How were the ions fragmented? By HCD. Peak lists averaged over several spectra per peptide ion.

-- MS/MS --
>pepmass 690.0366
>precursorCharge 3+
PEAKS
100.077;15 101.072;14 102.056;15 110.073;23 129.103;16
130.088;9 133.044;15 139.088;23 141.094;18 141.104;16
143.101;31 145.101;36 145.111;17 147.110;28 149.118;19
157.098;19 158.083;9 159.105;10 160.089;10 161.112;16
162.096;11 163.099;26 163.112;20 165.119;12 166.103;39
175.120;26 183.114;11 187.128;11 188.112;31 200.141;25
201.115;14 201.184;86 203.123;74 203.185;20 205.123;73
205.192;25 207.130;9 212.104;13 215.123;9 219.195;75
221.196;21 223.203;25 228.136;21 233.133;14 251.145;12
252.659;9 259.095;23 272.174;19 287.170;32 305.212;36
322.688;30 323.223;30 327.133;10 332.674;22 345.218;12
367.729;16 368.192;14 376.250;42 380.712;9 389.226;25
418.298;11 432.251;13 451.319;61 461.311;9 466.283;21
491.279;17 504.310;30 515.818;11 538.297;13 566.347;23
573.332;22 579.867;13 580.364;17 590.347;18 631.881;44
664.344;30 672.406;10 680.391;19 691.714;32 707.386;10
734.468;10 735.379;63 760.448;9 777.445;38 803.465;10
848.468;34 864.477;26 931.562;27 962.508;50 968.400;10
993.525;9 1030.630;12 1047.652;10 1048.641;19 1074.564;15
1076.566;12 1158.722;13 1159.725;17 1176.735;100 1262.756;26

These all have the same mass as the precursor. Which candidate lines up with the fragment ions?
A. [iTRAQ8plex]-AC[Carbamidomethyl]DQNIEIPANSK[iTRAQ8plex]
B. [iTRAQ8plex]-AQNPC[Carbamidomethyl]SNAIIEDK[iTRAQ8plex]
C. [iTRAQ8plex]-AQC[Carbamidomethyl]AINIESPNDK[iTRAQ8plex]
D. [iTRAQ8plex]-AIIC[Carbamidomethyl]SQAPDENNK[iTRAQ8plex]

(C)
Count the b and y ions that match: 2 for A, 4 for B, 13 for C and 2 for D.

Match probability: 99%
What each peak is: y1 451.32, y2 566.35, y3 680.39, y4 777.45, y4^2 389.23, y5 864.48, y6 993.53, b1 376.25, b2 504.31, b3 664.34, b4 735.38, b5 848.47, b6 962.51, y4-NH3^2 380.71, a4 707.39, Imm-Q 101.07, Imm-E 102.06, Imm-C(cam) 133.04, intact tag 305.21